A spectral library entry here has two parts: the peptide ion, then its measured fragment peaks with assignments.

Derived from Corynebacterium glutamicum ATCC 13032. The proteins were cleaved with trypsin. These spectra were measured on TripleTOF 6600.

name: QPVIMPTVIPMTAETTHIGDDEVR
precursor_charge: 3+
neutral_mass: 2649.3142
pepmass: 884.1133
peak_list:
- mz: 110.073
  intensity: 357
  ann: "imm H"
- mz: 173.111
  intensity: 200
- mz: 181.098
  intensity: 818
  ann: "PT-H2O internal"
- mz: 185.165
  intensity: 292
- mz: 197.131
  intensity: 192
- mz: 199.108
  intensity: 290
  ann: "PT internal"
- mz: 201.106
  intensity: 251
  ann: "MP-CO internal"
- mz: 208.111
  intensity: 488
  ann: "b2-H2O+"
- mz: 209.100
  intensity: 235
- mz: 229.103
  intensity: 279
  ann: "MP internal"
- mz: 274.190
  intensity: 469
  ann: "y2+"
- mz: 280.165
  intensity: 999
- mz: 298.180
  intensity: 323
- mz: 299.176
  intensity: 289
- mz: 308.164
  intensity: 359
  ann: "b3-NH3+"
- mz: 312.147
  intensity: 192
- mz: 325.188
  intensity: 220
  ann: "b3+"
- mz: 330.152
  intensity: 271
  ann: "MPT internal"
- mz: 383.228
  intensity: 206
- mz: 393.253
  intensity: 399
- mz: 403.234
  intensity: 420
  ann: "y3+"
- mz: 411.241
  intensity: 289
- mz: 420.263
  intensity: 265
  ann: "b4-H2O+"
- mz: 421.248
  intensity: 345
  ann: "b4-NH3+"
- mz: 518.261
  intensity: 556
  ann: "y4+"
- mz: 552.282
  intensity: 206
  ann: "b5-NH3+"
- mz: 690.302
  intensity: 550
  ann: "y6+"
- mz: 803.393
  intensity: 530
  ann: "y7+"
- mz: 849.481
  intensity: 220
- mz: 856.489
  intensity: 269
- mz: 940.445
  intensity: 261
  ann: "y8+"
- mz: 961.557
  intensity: 334
  ann: "b9-H2O+"
- mz: 1041.482
  intensity: 304
  ann: "y9+"
- mz: 1142.557
  intensity: 358
  ann: "y10+"
- mz: 1271.586
  intensity: 310
  ann: "y11+"
- mz: 1342.614
  intensity: 260
  ann: "y12+"
- mz: 1443.640
  intensity: 206
- mz: 1574.710
  intensity: 220
  ann: "y14+"
- mz: 1654.762
  intensity: 211
  ann: "y15-NH3+"
- mz: 1671.770
  intensity: 989
  ann: "y15+"
Match confidence: 99%

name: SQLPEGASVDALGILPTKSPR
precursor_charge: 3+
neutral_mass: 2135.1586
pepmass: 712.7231
peak_list:
- mz: 105.067
  intensity: 305
- mz: 164.086
  intensity: 188
- mz: 171.112
  intensity: 244
  ann: "LG internal"
- mz: 175.121
  intensity: 502
  ann: "y1+"
- mz: 181.067
  intensity: 432
- mz: 183.126
  intensity: 184
- mz: 195.112
  intensity: 185
- mz: 199.091
  intensity: 357
- mz: 200.117
  intensity: 180
- mz: 201.124
  intensity: 319
- mz: 216.098
  intensity: 999
  ann: "b2+"
- mz: 227.103
  intensity: 206
  ann: "PE internal"
- mz: 284.126
  intensity: 305
- mz: 327.202
  intensity: 273
  ann: "PTK internal"
- mz: 337.174
  intensity: 212
- mz: 341.191
  intensity: 306
  ann: "y3-H2O+"
- mz: 355.175
  intensity: 282
- mz: 415.218
  intensity: 176
- mz: 453.241
  intensity: 188
- mz: 487.294
  intensity: 185
  ann: "y4+"
- mz: 539.308
  intensity: 394
- mz: 541.261
  intensity: 184
  ann: "PEGASV internal"
- mz: 605.694
  intensity: 413
- mz: 623.706
  intensity: 207
- mz: 656.310
  intensity: 188
- mz: 670.349
  intensity: 359
- mz: 685.402
  intensity: 987
  ann: "y6+"
- mz: 783.435
  intensity: 228
- mz: 798.472
  intensity: 451
  ann: "y7+"
- mz: 827.428
  intensity: 176
- mz: 840.438
  intensity: 469
- mz: 941.505
  intensity: 206
- mz: 968.595
  intensity: 657
  ann: "y9+"
- mz: 1020.524
  intensity: 185
- mz: 1038.549
  intensity: 819
- mz: 1053.536
  intensity: 179
- mz: 1081.653
  intensity: 305
  ann: "y10+"
- mz: 1152.694
  intensity: 512
  ann: "y11+"
- mz: 1267.726
  intensity: 432
  ann: "y12+"
- mz: 1453.834
  intensity: 193
  ann: "y14+"
Match confidence: 99%